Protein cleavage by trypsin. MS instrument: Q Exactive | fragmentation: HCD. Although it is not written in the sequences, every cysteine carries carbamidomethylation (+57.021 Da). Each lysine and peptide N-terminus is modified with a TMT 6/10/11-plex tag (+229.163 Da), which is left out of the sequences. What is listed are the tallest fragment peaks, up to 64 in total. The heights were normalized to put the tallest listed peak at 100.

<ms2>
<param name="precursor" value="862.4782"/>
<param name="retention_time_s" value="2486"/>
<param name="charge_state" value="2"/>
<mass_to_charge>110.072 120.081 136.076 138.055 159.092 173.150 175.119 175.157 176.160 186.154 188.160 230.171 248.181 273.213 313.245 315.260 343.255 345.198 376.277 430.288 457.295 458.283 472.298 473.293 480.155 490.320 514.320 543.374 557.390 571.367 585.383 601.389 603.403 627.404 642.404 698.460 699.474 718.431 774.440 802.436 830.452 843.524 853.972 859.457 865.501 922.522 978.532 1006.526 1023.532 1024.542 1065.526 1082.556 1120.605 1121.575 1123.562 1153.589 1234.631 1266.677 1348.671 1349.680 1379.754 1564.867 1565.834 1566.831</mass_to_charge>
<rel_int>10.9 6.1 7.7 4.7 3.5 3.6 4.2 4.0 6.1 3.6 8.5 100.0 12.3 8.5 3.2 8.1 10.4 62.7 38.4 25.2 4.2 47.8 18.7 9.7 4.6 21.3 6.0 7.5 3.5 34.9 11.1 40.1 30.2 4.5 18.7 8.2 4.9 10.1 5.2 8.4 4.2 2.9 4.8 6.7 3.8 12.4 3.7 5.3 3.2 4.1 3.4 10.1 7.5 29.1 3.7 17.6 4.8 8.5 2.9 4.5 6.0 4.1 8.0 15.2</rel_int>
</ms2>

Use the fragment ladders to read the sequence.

Precursor m/z 862.4782 at 2+ works out to 1722.942 Da neutral mass.

y ladder (C-terminus first), start = water + proton (19.018):
y1 376.277: +357.259 = K(+229.16)
y2 490.320: +114.043 = N
y3 603.403: +113.083 = L/I
y4 718.431: +115.028 = D
y5 865.501: +147.070 = F
y6 922.522: +57.021 = G
y7 1082.556: +160.034 = C(+57.02)
y8 1153.589: +71.033 = A
y9 1266.677: +113.088 = L/I
y10 1379.754: +113.077 = L/I
Step from the last y ion to MH+: 344.20 = D with the terminal +229.16

Reading the b ions from the N-terminus, with a proton (1.007) as the start:
b1 345.198: +344.191 = D with the terminal +229.16
b2 458.283: +113.085 = L/I
b3 571.367: +113.084 = L/I
b4 642.404: +71.037 = A
b5 802.436: +160.032 = C(+57.02)
b6 859.457: +57.021 = G
b7 1006.526: +147.069 = F
b9 1234.631: +228.105 = maybe D + L/I, or E + V, or M + P, or N + N; order not shown
b10 1348.671: +114.040 = N
From the final b ion to the full peptide (MH+, water subtracted): 357.27 = K(+229.16)

The matching peptide is DIIACGFDINK; 1722.938 Da is its calculated mass. Telling L from I takes more than these masses.

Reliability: confident, 99%
Peak identities:
tag ion: 230.171
b1: 345.198
b2: 458.283
y1: 376.277
b3: 571.367
y3: 603.403
a2: 430.288
y2: 490.320
b4: 642.404
y8: 1153.589
y6: 922.522
y7: 1082.556
y4: 718.431
y2-NH3: 473.293
y9: 1266.677
b5: 802.436
a3: 543.374
b6: 859.457
immonium F: 120.081
y10: 1379.754
b7: 1006.526
a5: 774.440
precursor-NH3²⁺: 853.972
b9: 1234.631
CGFD internal: 480.155
b10 13C: 1349.680
y5: 865.501
a7: 978.532
y7-NH3: 1065.526
b10: 1348.671